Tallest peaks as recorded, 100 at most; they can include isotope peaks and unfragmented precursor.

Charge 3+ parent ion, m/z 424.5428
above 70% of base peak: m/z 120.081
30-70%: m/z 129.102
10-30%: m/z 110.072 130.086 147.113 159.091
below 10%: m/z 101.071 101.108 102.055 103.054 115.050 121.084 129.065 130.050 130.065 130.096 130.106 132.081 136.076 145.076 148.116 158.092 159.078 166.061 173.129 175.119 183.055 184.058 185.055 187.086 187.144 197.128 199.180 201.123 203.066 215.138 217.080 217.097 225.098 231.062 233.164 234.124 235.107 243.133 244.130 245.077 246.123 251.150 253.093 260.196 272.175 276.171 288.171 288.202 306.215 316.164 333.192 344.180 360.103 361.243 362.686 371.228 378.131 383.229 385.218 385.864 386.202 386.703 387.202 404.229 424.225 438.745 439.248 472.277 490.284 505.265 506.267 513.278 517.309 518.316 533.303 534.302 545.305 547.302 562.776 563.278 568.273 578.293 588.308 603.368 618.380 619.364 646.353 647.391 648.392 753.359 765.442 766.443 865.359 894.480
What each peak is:
| m/z | ion |
|---|---|
| 147.11 | y1 +K |
| 260.20 | y2 +I |
| 361.24 | y3 +T |
| 490.28 | y4 +E |
| 618.38 | y5 +K |
| 765.44 | y6 +F |
| 383.23 | y6++ |
| 894.48 | y7 +E |
| 505.27 | y8++ +D |
| 562.78 | y9++ +D |
| 378.13 | b3 +FDD |
| 129.10 | y1-H2O |
| 130.09 | y1-NH3 |
| 472.28 | y4-H2O |
| 438.75 | y7-H2O++ |
| 235.11 | a2 |
| 187.14 | internal TI-CO |
| 197.13 | internal TI-H2O |
| 203.07 | internal DD-CO |
| 215.14 | internal TI |
| 217.08 | internal DE-CO |
| 231.06 | internal DD |
| 245.08 | internal DE |
| 276.17 | internal FK |
| 344.18 | internal ETI |
| 360.10 | internal DDE |
| 101.11 | imm. K |
| 102.06 | imm. E |
| 120.08 | imm. F |
| 121.08 | imm. F M+1 |
| 148.12 | y1 M+1 |
| 439.25 | y7-H2O++ M+1 |
| 563.28 | y9++ M+1 |
| 766.44 | y6 M+1 |
First choice: FDDEFKETIK
Match confidence: firm, 99%
Matched intensity: 57%; Backbone bonds with an ion: 9 of 9; Measured neutral mass: 1270.607 Da

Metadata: organism=Drosophila melanogaster. Proteolytic enzyme: trypsin. Instrument: Q Exactive (fragmentation by HCD).